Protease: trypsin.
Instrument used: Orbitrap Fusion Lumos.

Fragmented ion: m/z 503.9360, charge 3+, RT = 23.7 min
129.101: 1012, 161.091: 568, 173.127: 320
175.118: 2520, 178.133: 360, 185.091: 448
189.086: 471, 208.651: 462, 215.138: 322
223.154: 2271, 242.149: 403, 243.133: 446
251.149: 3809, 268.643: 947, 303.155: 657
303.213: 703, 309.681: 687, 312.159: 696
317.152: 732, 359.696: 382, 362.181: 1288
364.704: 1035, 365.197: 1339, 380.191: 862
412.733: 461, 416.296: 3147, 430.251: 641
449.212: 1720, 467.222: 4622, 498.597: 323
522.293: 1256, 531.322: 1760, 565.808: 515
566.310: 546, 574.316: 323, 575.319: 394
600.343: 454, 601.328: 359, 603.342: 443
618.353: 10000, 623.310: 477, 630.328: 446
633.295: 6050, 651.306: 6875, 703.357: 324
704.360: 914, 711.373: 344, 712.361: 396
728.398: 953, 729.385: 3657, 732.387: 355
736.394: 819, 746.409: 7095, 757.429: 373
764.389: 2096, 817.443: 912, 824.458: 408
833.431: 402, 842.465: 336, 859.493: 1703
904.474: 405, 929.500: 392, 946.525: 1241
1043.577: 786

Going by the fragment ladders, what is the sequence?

The precursor m/z of 503.9360 at charge 3+ translates to a neutral mass of 1508.786 Da.

The y series goes from the C-terminus, and its starting value is water plus a proton (19.018):
y1 175.118: +156.100 = R
y2 303.213: +128.095 = K
y3 416.296: +113.083 = L/I
y4 531.322: +115.026 = D
y5 618.353: +87.031 = S
y6 746.409: +128.056 = Q
y7 859.493: +113.084 = L/I
y8 946.525: +87.032 = S
y9 1043.577: +97.052 = P
MH+ minus the last y ion: 466.22 = residues not identified by this step

From a start of one proton (1.007), the b ions read from the N-terminal end:
b2 251.149: +250.142 = a gap (could be H + L/I, in either order)
b3 380.191: +129.042 = E
b4 467.222: +87.031 = S
b6 651.306: +184.084 = a gap (could be P + S, in either order)
b7 764.389: +113.083 = L/I

Together the steps give [gap 250.142]ESPSLQSDLKR, with each open stretch written as its mass. Leu and Ile weigh the same, so both are written L.

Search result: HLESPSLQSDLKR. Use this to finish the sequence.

250.142 = HL (calculated 250.143)
The peptide's calculated mass is 1508.795 Da.

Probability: 0.99
Ion assignments: 175.12 [y1] | 185.09 [internal SP] | 208.65 [y3^2+] | 215.14 [internal LE-CO] | 223.15 [a2] | 242.15 [internal LQ] | 243.13 [internal LE] | 251.15 [b2] | 303.21 [y2] | 309.68 [y5^2+] | 317.15 [b6-H2O^2+] | 362.18 [b3-H2O] | 364.70 [y6-H2O^2+] | 365.20 [y6-NH3^2+] | 380.19 [b3] | 416.30 [y3] | 430.25 [y7^2+] | 449.21 [b4-H2O] | 467.22 [b4] | 522.29 [y9^2+] | 531.32 [y4] | 565.81 [y10^2+] | 566.31 [y10^2+ iso1] | 600.34 [y5-H2O] | 601.33 [y5-NH3] | 618.35 [y5] | 623.31 [a6] | 630.33 [y11^2+] | 633.30 [b6-H2O] | 651.31 [b6] | 728.40 [y6-H2O] | 729.39 [y6-NH3] | 736.39 [a7] | 746.41 [y6] | 764.39 [b7] | 842.47 [y7-NH3] | 859.49 [y7] | 929.50 [y8-NH3] | 946.53 [y8] | 1043.58 [y9]
Apparently also in the isolation window: TATEVITDR (2+), giving 603.34 [y5] | 732.39 [y6] | 833.43 [y7] | 904.47 [y8]